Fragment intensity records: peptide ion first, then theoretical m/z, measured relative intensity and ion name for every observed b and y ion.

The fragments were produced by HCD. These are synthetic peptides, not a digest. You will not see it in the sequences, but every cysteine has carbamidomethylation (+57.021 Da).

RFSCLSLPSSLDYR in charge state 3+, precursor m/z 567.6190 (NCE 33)
pic 175.119 / 42.7 = y1
pic 338.182 / 45.8 = y2
pic 376.181 / 10.4 = b6^2
pic 419.209 / 31.2 = y7^2
pic 551.240 / 22.3 = b4
pic 566.293 / 4.8 = y4
pic 653.325 / 26.3 = y5
pic 664.324 / 16.4 = b5
pic 740.357 / 34.3 = y6
pic 751.356 / 43.6 = b6
pic 837.410 / 100.0 = y7
pic 864.440 / 23.0 = b7
pic 950.494 / 6.3 = y8

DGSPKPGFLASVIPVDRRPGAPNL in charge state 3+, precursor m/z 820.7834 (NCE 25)
pic 173.056 / 1.4 = b2
pic 260.088 / 4.8 = b3
pic 343.198 / 1.9 = y3
pic 357.140 / 1.7 = b4
pic 440.759 / 32.0 = y8^2
pic 485.235 / 1.8 = b5
pic 529.269 / 1.2 = b11^2
pic 568.309 / 2.9 = y6
pic 582.288 / 1.7 = b6
pic 596.333 / 2.7 = y11^2
pic 702.410 / 5.5 = y13^2
pic 745.926 / 1.6 = y14^2
pic 781.444 / 3.0 = y15^2
pic 837.986 / 3.2 = y16^2
pic 880.511 / 3.8 = y8
pic 911.520 / 1.0 = y17^2
pic 940.031 / 4.4 = y18^2
pic 988.557 / 100.0 = y19^2
pic 1101.131 / 8.3 = y21^2
pic 1156.600 / 2.0 = b12
pic 1191.659 / 1.1 = y11
pic 1269.684 / 1.6 = b13
pic 1580.832 / 4.5 = b16

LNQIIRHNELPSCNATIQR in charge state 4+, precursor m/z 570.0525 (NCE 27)
pic 175.119 / 8.9 = y1
pic 208.634 / 2.4 = y3^2
pic 228.134 / 6.8 = b2
pic 259.158 / 4.4 = y4^2
pic 294.677 / 1.2 = y5^2
pic 303.178 / 22.6 = y2
pic 351.698 / 0.9 = y6^2
pic 356.193 / 4.7 = b3
pic 373.540 / 1.8 = b9^3
pic 411.235 / 2.7 = b10^3
pic 416.262 / 60.2 = y3
pic 431.714 / 1.8 = y7^2
pic 438.264 / 1.1 = b7^2
pic 443.586 / 2.7 = b11^3
pic 469.277 / 2.4 = b4
pic 472.597 / 8.8 = b12^3
pic 495.286 / 3.4 = b8^2
pic 517.309 / 100.0 = y4
pic 523.756 / 1.1 = y9^2
pic 559.807 / 28.6 = b9^2
pic 563.955 / 4.3 = b14^3
pic 587.634 / 14.3 = b15^3
pic 588.346 / 25.7 = y5
pic 616.349 / 77.5 = b10^2
pic 621.316 / 2.9 = b16^3
pic 664.875 / 7.3 = b11^2
pic 702.389 / 22.8 = y6
pic 708.391 / 37.8 = b12^2
pic 738.462 / 1.1 = b6
pic 788.407 / 24.0 = b13^2
pic 845.428 / 35.9 = b14^2
pic 862.420 / 1.8 = y7
pic 875.521 / 1.5 = b7
pic 880.947 / 9.6 = b15^2
pic 931.471 / 1.7 = b16^2
pic 1118.607 / 2.8 = b9
pic 1231.691 / 10.1 = b10

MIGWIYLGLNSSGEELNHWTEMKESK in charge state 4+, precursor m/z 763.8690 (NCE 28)
pic 147.113 / 21.0 = y1
pic 234.145 / 7.2 = y2
pic 245.132 / 49.4 = b2
pic 302.153 / 22.9 = b3
pic 488.233 / 30.1 = b4
pic 601.317 / 29.5 = b5
pic 622.323 / 8.6 = y5
pic 766.364 / 19.2 = y12^2
pic 852.413 / 15.4 = y7
pic 855.748 / 14.1 = y22^3
pic 859.396 / 51.3 = y14^2
pic 877.464 / 17.5 = b7
pic 902.912 / 56.8 = y15^2
pic 934.486 / 36.0 = b8
pic 946.428 / 79.7 = y16^2
pic 1003.450 / 100.0 = y17^2
pic 1088.502 / 64.7 = y19^2
pic 1145.044 / 29.2 = y20^2
pic 1226.576 / 14.5 = y21^2

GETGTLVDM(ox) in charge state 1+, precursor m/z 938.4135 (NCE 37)
pic 166.053 / 72.9 = y1
pic 187.071 / 29.4 = b2
pic 281.080 / 100.0 = y2
pic 288.119 / 29.8 = b3
pic 345.140 / 10.1 = b4
pic 380.149 / 11.7 = y3
pic 446.188 / 17.9 = b5
pic 559.272 / 6.7 = b6

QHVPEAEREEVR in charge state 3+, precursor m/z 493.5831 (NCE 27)
pic 175.119 / 1.7 = y1
pic 266.125 / 4.2 = b2
pic 274.187 / 8.8 = y2
pic 344.690 / 1.6 = y5^2
pic 365.193 / 3.9 = b3
pic 403.230 / 0.4 = y3
pic 409.212 / 0.1 = y6^2
pic 444.730 / 5.9 = y7^2
pic 474.238 / 0.2 = b8^2
pic 509.252 / 1.6 = y8^2
pic 532.273 / 0.5 = y4
pic 557.778 / 100.0 = y9^2
pic 603.281 / 0.5 = b10^2
pic 607.312 / 35.8 = y10^2
pic 675.842 / 2.0 = y11^2

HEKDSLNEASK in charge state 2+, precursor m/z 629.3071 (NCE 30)
pic 147.113 / 24.3 = y1
pic 234.145 / 38.8 = y2
pic 267.109 / 85.2 = b2
pic 305.182 / 13.1 = y3
pic 510.231 / 6.6 = b4
pic 556.254 / 9.6 = b10^2
pic 560.778 / 10.5 = y10^2
pic 863.411 / 47.0 = y8
pic 991.505 / 100.0 = y9
pic 1024.469 / 23.3 = b9
pic 1111.501 / 12.6 = b10
pic 1120.548 / 37.5 = y10

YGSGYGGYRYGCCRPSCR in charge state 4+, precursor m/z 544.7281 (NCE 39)
pic 175.119 / 28.6 = y1
pic 221.092 / 16.8 = b2
pic 422.182 / 4.0 = y3
pic 519.234 / 22.6 = y4
pic 526.713 / 6.2 = y8^2
pic 531.227 / 5.6 = y12^3
pic 550.234 / 16.0 = y13^3
pic 604.589 / 14.6 = y14^3
pic 608.244 / 10.1 = y9^2
pic 623.596 / 14.0 = y15^3
pic 652.607 / 49.4 = y16^3
pic 671.614 / 100.0 = y17^3

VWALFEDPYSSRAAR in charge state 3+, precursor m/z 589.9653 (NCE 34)
pic 175.119 / 4.7 = y1
pic 246.156 / 0.5 = y2
pic 280.667 / 0.2 = y5^2
pic 286.155 / 16.7 = b2
pic 317.193 / 0.7 = y3
pic 324.183 / 0.4 = y6^2
pic 357.192 / 8.3 = b3
pic 405.714 / 0.3 = y7^2
pic 454.241 / 100.0 = y8^2
pic 470.276 / 0.4 = b4
pic 511.754 / 6.0 = y9^2
pic 576.276 / 6.7 = y10^2
pic 647.358 / 0.7 = y6
pic 649.810 / 20.4 = y11^2
pic 706.352 / 19.4 = y12^2
pic 741.870 / 46.3 = y13^2
pic 810.422 / 0.5 = y7
pic 834.910 / 5.0 = y14^2
pic 907.474 / 2.9 = y8
pic 1022.501 / 0.7 = y9
pic 1151.544 / 0.3 = y10
pic 1298.612 / 0.3 = y11

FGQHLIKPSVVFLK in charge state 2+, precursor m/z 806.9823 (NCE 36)
pic 147.113 / 83.3 = y1
pic 260.197 / 40.0 = y2
pic 407.265 / 37.2 = y3
pic 470.215 / 49.6 = b4
pic 583.299 / 100.0 = b5
pic 696.383 / 86.0 = b6
pic 789.487 / 34.4 = y7
pic 824.478 / 31.8 = b7
pic 917.582 / 26.4 = y8
pic 1030.666 / 21.7 = y9